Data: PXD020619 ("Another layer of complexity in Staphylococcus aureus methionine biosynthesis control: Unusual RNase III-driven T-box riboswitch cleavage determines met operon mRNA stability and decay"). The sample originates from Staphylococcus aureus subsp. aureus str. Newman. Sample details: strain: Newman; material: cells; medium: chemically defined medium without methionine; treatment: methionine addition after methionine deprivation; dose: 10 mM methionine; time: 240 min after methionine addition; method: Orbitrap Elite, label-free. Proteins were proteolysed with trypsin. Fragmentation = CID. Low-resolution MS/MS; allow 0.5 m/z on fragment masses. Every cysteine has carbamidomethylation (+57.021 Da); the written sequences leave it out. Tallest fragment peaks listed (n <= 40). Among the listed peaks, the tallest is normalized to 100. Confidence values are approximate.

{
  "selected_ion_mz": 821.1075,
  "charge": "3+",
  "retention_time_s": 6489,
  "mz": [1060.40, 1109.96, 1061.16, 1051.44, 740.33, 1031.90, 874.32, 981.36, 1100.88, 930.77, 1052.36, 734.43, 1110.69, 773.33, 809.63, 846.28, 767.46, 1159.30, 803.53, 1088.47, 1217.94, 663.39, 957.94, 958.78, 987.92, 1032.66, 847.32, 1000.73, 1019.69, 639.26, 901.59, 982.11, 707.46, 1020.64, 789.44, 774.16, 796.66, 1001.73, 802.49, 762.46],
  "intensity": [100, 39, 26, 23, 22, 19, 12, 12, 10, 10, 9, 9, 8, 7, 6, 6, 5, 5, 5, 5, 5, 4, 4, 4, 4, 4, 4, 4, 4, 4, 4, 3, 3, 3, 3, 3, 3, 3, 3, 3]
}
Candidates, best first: {"GSVVGTTLVAETVKDLEGKDLSDK": "90%"}
Mods: none | Calculated monoisotopic mass: 2460.2959 Da | Mass error: +1.9 ppm | Backbone bonds with an ion: 8 of 23 | Protein: Pyruvate kinase (pyk, Q99TG5) | Species: Staphylococcus aureus | Residues the ladder does not order: G1-S2, L8-E17, G18-D20, L21-K24
Ion assignments:
ion	m/z
y21^3	740.33
y7	762.46
y16^2 or y8-17	874.32
y17^2	930.77
y18^2	981.36
b20^2	1000.73
y19^2	1031.90
y20-18^2 or y20-17^2	1051.44
y20^2	1060.40
b22^2 or y21-18^2	1100.88
y21^2	1109.96
y22^2	1159.30